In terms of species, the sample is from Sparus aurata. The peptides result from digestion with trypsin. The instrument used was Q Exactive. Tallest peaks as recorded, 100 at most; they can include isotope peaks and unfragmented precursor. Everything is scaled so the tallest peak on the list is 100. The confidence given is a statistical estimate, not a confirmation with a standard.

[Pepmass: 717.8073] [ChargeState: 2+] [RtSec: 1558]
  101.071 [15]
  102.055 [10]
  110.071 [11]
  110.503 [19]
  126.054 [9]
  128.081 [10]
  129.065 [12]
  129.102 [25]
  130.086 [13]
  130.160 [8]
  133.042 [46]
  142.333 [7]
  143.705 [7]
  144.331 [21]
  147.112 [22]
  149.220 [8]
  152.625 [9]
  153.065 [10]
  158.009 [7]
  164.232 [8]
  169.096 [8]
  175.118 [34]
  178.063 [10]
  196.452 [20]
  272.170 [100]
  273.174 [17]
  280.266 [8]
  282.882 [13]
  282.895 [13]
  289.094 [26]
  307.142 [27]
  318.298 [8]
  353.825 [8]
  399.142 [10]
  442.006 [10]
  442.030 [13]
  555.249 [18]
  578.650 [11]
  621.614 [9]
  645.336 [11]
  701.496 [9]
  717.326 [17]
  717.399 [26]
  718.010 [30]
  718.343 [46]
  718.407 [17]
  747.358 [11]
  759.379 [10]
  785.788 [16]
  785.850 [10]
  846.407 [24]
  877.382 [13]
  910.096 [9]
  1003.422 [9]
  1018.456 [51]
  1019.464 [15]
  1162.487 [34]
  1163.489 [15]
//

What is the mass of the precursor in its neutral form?
1433.600 Da; that is (m/z − 1.00728) times 2.

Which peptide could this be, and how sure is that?
GAC[Carbamidomethyl]QGDSGGPLQC[Carbamidomethyl]K (0.99)

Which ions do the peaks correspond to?
101.071 a_2
129.065 b_2
129.102 y_1-H2O
130.086 y_1-NH3
133.042 imm C(cam)
147.112 y_1
289.094 b_3
307.142 y_2
399.142 b_4-H2O
645.336 y_5
759.379 y_7
846.407 y_8
1018.456 y_10
1019.464 y_10 iso1

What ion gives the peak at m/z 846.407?
The peak at m/z 846.407 comes from y_8, that is, the last 8 residues (SGGPLQCK), charge 1+.

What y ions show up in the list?
y1, y2, y5, y7, y8 and y10.

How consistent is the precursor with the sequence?
The calculated value is m/z 717.8087, and the resulting error is -1.9 ppm.